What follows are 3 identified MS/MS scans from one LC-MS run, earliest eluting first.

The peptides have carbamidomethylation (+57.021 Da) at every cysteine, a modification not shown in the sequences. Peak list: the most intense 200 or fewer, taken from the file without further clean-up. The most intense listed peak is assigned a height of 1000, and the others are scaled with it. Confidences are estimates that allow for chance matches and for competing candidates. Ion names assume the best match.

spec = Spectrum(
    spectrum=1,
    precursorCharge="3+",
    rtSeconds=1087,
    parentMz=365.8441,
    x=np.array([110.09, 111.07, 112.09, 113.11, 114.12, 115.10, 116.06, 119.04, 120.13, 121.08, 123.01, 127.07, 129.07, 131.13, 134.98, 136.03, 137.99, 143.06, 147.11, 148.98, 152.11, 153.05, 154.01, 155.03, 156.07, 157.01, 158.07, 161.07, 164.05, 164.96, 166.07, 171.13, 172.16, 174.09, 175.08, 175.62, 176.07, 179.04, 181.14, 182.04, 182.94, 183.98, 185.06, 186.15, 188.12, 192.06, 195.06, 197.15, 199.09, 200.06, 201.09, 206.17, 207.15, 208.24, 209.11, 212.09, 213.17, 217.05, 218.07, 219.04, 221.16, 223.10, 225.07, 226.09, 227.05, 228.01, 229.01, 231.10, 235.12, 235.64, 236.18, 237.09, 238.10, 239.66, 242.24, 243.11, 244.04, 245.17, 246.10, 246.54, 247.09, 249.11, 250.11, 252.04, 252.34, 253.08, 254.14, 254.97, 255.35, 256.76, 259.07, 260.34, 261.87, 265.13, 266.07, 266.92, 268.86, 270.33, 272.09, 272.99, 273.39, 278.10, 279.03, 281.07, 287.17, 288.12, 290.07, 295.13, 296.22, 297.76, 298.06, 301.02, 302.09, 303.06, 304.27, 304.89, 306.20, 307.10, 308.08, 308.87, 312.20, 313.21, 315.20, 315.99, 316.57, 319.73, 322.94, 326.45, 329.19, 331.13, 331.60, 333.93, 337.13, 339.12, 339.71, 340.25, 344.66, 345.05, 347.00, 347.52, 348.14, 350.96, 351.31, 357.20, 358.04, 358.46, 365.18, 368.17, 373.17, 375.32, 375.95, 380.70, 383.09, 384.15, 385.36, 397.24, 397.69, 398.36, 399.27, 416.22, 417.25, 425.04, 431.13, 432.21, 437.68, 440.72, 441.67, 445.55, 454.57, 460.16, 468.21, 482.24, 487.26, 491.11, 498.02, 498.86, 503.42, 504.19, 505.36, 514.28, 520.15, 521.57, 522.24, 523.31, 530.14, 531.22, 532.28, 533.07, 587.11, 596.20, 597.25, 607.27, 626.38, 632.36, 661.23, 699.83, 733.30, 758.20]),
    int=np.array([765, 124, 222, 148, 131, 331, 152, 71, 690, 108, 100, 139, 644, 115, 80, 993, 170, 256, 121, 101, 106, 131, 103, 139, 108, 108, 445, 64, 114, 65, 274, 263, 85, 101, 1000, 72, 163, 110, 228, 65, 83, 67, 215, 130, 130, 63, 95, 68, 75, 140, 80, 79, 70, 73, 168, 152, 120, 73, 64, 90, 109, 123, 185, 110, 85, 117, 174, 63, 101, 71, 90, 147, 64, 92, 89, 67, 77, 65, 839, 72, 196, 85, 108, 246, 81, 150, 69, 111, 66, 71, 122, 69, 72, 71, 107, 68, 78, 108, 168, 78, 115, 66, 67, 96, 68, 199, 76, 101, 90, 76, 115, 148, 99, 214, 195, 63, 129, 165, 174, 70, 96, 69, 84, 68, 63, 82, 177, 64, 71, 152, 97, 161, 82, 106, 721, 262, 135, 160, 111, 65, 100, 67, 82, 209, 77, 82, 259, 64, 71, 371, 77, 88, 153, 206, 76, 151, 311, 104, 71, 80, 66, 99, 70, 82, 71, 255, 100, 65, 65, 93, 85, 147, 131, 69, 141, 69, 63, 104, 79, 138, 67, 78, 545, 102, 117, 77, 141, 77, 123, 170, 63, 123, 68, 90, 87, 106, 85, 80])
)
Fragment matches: imm F = 120.13, y1-NH3 = 158.07, y1 = 175.08, y2 = 246.10, b3 = 303.06, y5^2 = 339.71, y3 = 375.32, y6^2 = 397.69, y7^2 = 440.72, y4 = 522.24, y4 M+1 = 523.31
Peptide: NTSDRFEAR
Match confidence: 0.99
Precursor error: -0.0 ppm
Bonds covered: 7 of 8
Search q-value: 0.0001
Source protein: Phosphoribosylformylglycinamidine synthase (purL, Q8XA46)

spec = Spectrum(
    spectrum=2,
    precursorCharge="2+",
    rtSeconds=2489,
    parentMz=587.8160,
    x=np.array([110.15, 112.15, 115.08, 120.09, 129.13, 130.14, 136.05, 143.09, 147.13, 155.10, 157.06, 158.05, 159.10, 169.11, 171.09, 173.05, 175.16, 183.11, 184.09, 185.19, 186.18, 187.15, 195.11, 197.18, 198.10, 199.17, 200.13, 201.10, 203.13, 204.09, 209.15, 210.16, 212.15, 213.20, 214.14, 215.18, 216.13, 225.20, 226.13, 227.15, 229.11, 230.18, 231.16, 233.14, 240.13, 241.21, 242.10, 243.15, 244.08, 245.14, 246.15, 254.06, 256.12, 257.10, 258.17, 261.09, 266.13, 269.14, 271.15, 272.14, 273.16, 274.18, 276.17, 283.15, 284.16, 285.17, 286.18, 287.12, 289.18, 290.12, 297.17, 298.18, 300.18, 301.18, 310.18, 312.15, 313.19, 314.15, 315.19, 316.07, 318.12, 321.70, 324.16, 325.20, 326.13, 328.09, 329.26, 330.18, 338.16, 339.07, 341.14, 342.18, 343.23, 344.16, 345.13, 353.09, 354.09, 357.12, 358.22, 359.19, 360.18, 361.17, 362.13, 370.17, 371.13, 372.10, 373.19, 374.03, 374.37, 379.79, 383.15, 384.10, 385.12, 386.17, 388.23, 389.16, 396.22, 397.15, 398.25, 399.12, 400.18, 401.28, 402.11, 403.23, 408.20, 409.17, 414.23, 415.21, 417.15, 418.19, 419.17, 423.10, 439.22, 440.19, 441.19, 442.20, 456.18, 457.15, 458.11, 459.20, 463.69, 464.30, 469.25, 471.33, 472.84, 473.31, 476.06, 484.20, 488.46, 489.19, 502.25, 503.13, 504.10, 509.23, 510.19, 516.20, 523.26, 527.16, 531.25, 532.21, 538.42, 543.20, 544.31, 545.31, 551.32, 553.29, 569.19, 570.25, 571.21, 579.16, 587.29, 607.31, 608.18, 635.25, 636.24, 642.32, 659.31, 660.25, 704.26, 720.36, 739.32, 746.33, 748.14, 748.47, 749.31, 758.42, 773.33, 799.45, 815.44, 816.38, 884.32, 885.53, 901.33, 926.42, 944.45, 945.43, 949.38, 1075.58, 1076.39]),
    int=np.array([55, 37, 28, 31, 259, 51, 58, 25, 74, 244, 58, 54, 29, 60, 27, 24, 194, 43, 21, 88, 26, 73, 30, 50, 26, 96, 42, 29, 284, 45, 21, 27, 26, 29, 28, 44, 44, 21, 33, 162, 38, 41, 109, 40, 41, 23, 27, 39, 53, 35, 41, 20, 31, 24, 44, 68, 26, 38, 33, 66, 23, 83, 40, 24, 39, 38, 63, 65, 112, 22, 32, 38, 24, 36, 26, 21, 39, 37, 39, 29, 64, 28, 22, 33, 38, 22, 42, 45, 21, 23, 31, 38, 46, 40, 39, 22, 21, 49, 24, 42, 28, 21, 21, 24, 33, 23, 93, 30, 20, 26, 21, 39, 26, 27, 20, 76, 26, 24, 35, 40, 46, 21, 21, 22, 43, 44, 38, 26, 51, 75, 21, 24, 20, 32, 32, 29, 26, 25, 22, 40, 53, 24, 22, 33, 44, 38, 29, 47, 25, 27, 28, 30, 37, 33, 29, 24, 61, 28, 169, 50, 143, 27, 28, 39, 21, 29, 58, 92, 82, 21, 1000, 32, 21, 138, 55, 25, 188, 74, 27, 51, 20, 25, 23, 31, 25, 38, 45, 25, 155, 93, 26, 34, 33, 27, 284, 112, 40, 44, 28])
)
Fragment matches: y1-H2O = 157.06, y1 = 175.16, a2 = 203.13, b2 = 231.16, y2-H2O = 271.15, y2 = 289.18, b3-H2O = 342.18, b3 = 360.18, a4 = 389.16, b4-H2O = 399.12, b4 = 417.15, y3 = 418.19, y3 M+1 = 419.17, b5 = 516.20, y4 = 531.25, y4 M+1 = 532.21, y9^2 = 538.42, y5 = 659.31, y5 M+1 = 660.25, b7-H2O = 739.32, y6 = 758.42, y7 = 815.44, y7 M+1 = 816.38, y8 = 944.45, y8 M+1 = 945.43, y9 = 1075.58, y9 M+1 = 1076.39
Peptide: VMEGVKLENR
Match confidence: 0.99
Precursor error: -0.1 ppm
Bonds covered: 9 of 9
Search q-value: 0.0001
Source protein: Formate acetyltransferase 1 (pflB, P09373)

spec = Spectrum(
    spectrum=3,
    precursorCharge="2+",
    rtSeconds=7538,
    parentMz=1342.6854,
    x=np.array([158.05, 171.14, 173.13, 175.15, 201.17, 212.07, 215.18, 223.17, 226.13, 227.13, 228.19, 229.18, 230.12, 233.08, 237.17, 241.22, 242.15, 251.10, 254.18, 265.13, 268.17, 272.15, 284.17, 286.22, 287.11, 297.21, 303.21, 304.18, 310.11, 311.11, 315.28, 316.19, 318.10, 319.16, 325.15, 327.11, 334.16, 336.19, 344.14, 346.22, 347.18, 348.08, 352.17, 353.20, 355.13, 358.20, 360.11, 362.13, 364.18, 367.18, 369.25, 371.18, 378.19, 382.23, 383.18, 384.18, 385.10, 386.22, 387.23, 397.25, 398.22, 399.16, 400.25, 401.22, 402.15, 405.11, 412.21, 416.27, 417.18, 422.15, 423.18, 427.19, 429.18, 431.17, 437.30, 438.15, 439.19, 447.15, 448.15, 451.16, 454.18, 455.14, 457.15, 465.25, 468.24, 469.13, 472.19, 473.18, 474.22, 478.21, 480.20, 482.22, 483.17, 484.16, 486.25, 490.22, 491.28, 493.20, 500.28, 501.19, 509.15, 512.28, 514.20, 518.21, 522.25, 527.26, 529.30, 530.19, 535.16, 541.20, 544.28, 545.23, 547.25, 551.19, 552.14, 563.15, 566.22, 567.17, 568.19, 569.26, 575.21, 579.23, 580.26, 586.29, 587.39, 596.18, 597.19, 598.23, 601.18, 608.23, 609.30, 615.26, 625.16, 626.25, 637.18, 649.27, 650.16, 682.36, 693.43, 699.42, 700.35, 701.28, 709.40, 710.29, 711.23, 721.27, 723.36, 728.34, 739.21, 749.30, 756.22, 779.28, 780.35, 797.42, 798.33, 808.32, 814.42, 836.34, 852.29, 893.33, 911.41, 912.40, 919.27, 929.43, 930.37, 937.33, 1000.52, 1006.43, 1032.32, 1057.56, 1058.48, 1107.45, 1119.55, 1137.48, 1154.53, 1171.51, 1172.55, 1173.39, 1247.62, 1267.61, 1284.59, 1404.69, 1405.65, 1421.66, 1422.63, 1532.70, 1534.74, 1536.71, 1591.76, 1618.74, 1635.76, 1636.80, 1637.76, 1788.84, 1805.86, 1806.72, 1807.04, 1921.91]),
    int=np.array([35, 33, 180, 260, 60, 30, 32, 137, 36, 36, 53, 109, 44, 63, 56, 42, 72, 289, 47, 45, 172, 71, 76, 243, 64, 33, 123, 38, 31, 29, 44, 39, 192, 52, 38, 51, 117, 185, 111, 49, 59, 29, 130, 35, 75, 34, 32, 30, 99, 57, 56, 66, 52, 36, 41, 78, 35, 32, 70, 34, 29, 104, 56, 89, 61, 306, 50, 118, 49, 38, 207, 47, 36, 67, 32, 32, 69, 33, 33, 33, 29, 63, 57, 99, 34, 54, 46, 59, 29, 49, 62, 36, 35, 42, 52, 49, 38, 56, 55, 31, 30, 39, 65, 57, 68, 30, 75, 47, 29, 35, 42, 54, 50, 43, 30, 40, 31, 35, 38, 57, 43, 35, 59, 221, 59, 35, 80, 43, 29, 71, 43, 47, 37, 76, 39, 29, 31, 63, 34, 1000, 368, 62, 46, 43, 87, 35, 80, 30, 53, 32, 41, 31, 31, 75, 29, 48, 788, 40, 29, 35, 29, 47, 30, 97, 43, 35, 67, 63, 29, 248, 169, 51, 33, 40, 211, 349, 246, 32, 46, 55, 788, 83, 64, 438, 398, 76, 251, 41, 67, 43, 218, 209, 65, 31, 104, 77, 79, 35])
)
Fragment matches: y1-NH3 = 158.05, b2 = 173.13, y1 = 175.15, y2 = 303.21, b3-H2O = 318.10, b3 = 336.19, y3-NH3 = 399.16, b4-H2O = 405.11, y3 = 416.27, b4 = 423.18, y4-NH3 = 512.28, b5-H2O = 518.21, y4 = 529.30, y5-NH3 = 569.26, y5 = 586.29, y5 M+1 = 587.39, y6-NH3 = 682.36, y6 = 699.42, y6 M+1 = 700.35, y13^2 = 711.23, y7-NH3 = 797.42, y7-NH3 M+1 = 798.33, y7 = 814.42, y8-H2O = 911.41, y8-NH3 = 912.40, b9-NH3 = 919.27, y8 = 929.43, y8 M+1 = 930.37, y9 = 1000.52, b10-NH3 = 1032.32, y10 = 1057.56, y10 M+1 = 1058.48, y11-NH3 = 1154.53, y11 = 1171.51, y11 M+1 = 1172.55, y12-NH3 = 1267.61, y12 = 1284.59, y13-NH3 = 1404.69, y13-NH3 M+1 = 1405.65, y13 = 1421.66, y13 M+1 = 1422.63, y14 = 1534.74, y15 = 1635.76, y15 M+1 = 1636.80, y17 = 1805.86, y17 M+1 = 1806.72
Peptide: ATYSINNDGITLHLNGADDLGLIQR
Match confidence: 0.99
Precursor error: -0.1 ppm
Bonds covered: 19 of 24
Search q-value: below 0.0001
Source protein: Peptidase B (pepB, P58473)

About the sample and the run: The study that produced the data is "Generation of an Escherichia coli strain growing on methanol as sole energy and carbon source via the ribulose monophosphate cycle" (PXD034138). Biological source: Escherichia coli. The study compares the proteome of an ancestral methanol-dependent Escherichia coli strain (BW25113 ΔfrmA ΔtpiA expressing mdh, hps and phi) grown on methanol plus pyruvate with that of an evolved synthetic methylotroph grown on methanol alone. Five biological replicate cultures per strain were harvested at mid-exponential phase and analysed by label-free proteomics. Cell pellets were lysed in 8 M urea by sonication, then reduced (TCEP), alkylated (iodoacetamide) and digested with trypsin. Peptides were desalted on C18 and analysed by nanoLC (M-Class, C18) on an Orbitrap Fusion Lumos. Recorded for this sample: material: cells. The digestion used trypsin. The experiment used Orbitrap Fusion Lumos as its mass spectrometer. Fragment m/z values are accurate only to about 0.5.